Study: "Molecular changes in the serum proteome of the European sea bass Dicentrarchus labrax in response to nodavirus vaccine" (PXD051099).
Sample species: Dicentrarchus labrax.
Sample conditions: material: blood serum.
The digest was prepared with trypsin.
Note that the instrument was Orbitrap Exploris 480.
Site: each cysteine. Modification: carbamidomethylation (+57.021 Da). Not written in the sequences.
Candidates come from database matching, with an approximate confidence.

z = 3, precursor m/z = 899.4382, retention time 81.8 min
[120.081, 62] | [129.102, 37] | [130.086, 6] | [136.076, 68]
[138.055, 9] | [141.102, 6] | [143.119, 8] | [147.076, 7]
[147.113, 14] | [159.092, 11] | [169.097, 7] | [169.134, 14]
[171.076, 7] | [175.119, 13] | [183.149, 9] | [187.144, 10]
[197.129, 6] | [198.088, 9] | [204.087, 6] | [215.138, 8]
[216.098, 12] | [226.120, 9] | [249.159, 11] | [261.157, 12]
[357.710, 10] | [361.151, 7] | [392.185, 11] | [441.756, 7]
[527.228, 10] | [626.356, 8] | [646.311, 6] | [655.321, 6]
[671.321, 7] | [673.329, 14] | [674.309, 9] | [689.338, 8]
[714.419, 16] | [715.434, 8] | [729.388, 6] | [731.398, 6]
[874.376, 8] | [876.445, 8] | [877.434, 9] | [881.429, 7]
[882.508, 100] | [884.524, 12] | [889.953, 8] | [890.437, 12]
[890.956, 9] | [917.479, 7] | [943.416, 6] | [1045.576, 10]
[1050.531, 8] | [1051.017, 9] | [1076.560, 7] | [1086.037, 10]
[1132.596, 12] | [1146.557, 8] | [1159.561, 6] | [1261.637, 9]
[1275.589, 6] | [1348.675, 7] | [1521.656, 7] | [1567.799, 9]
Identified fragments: 147.113 (y1 +K); 261.157 (y2 +N); 876.445 (y8); 1076.560 (y10 +TV); 1567.799 (y14); 890.956 (y16++ +NV); 1050.531 (y19++ +DGF); 1086.037 (y20++ +A); 1159.561 (y21++ +F); 216.098 (b2 +QS); 1275.589 (b23++); 129.102 (y1-H2O); 130.086 (y1-NH3); 729.388 (y7-H2O); 198.088 (b2-H2O); 361.151 (b3-H2O); 120.081 (imm F); 136.076 (imm Y)
Possible identities:
* QSYFADGFNVDFTKTVESANTINK, probable
Mods: none
Monoisotopic mass: 2695.2766 Da
Precursor error: +6.0 ppm
Explained intensity: 37%
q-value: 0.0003
Species: Dicentrarchus labrax
Measured neutral mass: 2695.293 Da
Order not fixed by the main ion series: Q1-S2, D6-F8, N9-V10, D11-K14, T15-V16, E17-I22